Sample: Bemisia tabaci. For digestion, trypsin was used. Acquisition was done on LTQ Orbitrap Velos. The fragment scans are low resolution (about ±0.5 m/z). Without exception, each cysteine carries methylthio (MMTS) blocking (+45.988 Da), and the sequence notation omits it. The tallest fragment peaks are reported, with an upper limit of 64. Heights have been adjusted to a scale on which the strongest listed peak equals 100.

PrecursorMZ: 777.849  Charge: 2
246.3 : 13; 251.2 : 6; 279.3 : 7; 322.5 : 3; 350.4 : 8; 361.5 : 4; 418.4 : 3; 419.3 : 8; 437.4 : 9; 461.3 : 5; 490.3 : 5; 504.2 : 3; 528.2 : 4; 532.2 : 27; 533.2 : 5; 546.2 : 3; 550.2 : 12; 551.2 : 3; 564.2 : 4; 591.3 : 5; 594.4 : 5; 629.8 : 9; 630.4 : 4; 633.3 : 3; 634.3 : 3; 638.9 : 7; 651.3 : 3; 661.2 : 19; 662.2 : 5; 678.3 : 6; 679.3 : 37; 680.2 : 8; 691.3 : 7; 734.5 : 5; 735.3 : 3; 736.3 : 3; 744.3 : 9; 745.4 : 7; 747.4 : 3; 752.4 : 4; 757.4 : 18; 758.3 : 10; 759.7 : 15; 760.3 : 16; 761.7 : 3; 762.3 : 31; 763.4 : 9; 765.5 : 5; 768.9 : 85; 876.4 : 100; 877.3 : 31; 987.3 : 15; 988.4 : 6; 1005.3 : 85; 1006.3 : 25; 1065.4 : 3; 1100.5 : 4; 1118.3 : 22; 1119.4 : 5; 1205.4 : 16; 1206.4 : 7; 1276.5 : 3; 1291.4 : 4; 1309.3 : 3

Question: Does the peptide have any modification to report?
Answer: No.

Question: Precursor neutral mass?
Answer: Taking the proton mass 1.00728 off the m/z and then multiplying by 2 gives 1553.683 Da.

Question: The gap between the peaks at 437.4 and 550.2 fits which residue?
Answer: Between the peaks lies a gap of 112.8, matching leucine or isoleucine (L/I), for which the residue mass is 113.1.

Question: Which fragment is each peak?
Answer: 246.3 [y2], 490.3 [y4], 591.3 [y5], 678.3 [y6], 876.4 [y8], 1005.3 [y9], 1118.3 [y10], 1205.4 [y11], 1276.5 [y12], 638.9 [y12(2+)], 437.4 [b4], 550.2 [b5], 679.3 [b6], 1065.4 [b10], 757.4 [y7-H2O], 987.3 [y9-H2O], 1100.5 [y10-H2O], 629.8 [y12-H2O(2+)], 532.2 [b5-H2O], 762.3 [b7-H2O], 1291.4 [b12-H2O], 251.2 [a2], 651.3 [a6], 661.2 [b6-H2O or y6-NH3], 768.9 [parent-H2O(2+)], 533.2 [b5-H2O M+1], 551.2 [b5 M+1], 680.2 [b6 M+1], 758.3 [y7-H2O M+1], 763.4 [b7-H2O M+1], 1006.3 [y9 M+1], 1119.4 [y10 M+1], 1206.4 [y11 M+1]

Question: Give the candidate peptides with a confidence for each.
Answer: DYASLETPSTEDAR
Certainty: 99%

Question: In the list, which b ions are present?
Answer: b4, b5, b6 and b10.